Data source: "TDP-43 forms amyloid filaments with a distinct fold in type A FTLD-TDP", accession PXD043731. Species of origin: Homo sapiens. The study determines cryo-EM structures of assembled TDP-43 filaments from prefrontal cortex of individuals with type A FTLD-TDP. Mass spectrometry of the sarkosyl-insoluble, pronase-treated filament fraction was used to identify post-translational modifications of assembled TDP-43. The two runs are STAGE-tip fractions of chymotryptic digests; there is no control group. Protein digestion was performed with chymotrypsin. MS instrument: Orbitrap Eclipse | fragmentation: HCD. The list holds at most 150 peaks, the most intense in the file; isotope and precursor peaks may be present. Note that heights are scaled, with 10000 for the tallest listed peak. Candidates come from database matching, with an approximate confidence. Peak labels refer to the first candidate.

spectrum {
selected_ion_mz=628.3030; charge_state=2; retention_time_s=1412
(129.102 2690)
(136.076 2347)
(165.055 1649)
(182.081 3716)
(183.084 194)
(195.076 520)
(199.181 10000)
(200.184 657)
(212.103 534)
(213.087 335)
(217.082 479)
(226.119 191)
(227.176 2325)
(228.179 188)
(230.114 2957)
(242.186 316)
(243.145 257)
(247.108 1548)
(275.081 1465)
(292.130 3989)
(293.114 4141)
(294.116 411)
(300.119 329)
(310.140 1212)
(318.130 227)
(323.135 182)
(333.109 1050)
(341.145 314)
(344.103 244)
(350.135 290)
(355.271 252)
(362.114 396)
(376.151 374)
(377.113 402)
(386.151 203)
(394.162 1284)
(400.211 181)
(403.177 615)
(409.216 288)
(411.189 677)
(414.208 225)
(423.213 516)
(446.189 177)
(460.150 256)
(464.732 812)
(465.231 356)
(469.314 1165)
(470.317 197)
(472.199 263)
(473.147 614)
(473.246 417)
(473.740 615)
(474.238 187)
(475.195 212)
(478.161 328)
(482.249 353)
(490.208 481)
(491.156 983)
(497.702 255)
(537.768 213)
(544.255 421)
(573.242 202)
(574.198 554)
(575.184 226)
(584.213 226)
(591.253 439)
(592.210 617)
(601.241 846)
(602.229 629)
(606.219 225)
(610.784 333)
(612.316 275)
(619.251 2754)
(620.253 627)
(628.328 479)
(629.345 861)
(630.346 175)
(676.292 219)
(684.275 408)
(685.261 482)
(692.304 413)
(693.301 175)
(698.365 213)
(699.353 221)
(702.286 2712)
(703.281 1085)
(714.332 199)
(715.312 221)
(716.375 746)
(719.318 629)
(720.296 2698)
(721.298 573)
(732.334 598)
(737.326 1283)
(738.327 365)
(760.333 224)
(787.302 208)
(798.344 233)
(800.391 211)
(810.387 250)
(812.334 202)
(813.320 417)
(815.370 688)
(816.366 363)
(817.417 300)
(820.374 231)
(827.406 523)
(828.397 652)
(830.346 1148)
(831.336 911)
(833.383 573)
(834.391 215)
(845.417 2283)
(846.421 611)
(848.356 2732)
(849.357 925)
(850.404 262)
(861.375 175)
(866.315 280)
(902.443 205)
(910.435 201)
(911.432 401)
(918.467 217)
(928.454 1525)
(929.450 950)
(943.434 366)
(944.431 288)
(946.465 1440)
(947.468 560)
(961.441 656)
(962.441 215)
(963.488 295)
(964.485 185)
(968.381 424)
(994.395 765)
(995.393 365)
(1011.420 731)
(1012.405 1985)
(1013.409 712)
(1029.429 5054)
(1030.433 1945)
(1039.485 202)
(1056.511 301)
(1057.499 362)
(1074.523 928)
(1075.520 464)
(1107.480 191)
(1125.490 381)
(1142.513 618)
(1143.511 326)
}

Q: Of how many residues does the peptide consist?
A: The peptide is 10 residues long.

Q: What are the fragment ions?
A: 182.081 = y1, 310.140 = y2, 411.189 = y3, 787.302 = y6, 1029.429 = y8, 1142.513 = y9, 227.176 = b2, 355.271 = b3, 469.314 = b4, 716.375 = b6, 845.417 = b7, 423.213 = b7(2+), 946.465 = b8, 473.740 = b8(2+), 1074.523 = b9, 537.768 = b9(2+), 292.130 = y2-H2O, 293.114 = y2-NH3, 394.162 = y3-NH3, 1011.420 = y8-H2O, 1012.405 = y8-NH3, 1125.490 = y9-NH3, 612.316 = b5-NH3, 698.365 = b6-H2O, 699.353 = b6-NH3, 827.406 = b7-H2O, 828.397 = b7-NH3, 414.208 = b7-H2O(2+), 928.454 = b8-H2O, 464.732 = b8-H2O(2+), 1056.511 = b9-H2O, 1057.499 = b9-NH3, 199.181 = a2, 918.467 = a8, 212.103 = int. TQ-H2O, 217.082 = int. SE, 230.114 = int. TQ, 242.186 = int. IK, 243.145 = int. KN, 275.081 = int. NC(+57.02), 300.119 = int. SET-H2O, 318.130 = int. SET, 344.103 = int. NC(+57.02)S-H2O, 362.114 = int. NC(+57.02)S, 377.113 = int. C(+57.02)SE, 403.177 = int. KNC(+57.02), 446.189 = int. SETQ, 478.161 = int. C(+57.02)SET, 490.208 = int. KNC(+57.02)S, 491.156 = int. NC(+57.02)SE, 136.076 = imm. Y, 183.084 = y1+i, 200.184 = a2+i, 228.179 = b2+i, 294.116 = y2-NH3+i, 465.231 = b8-H2O(2+)+i, 470.317 = b4+i, 474.238 = b8(2+)+i, 846.421 = b7+i, 929.450 = b8-H2O+i, 947.468 = b8+i, 1013.409 = y8-NH3+i, 1030.433 = y8+i, 1075.520 = b9+i, 1143.511 = y9+i

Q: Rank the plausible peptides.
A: LIKNC(+57.02)SETQY
How sure: almost certain, 99%
Next best: nothing close

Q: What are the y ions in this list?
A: y1, y2, y3, y6, y8 and y9.

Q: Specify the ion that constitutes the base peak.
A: That peak, m/z 199.181, is a2: the first 2 residues (LI), charge 1+, minus CO.

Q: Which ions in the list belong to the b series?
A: b2, b3, b4, b6, b7, b8 and b9.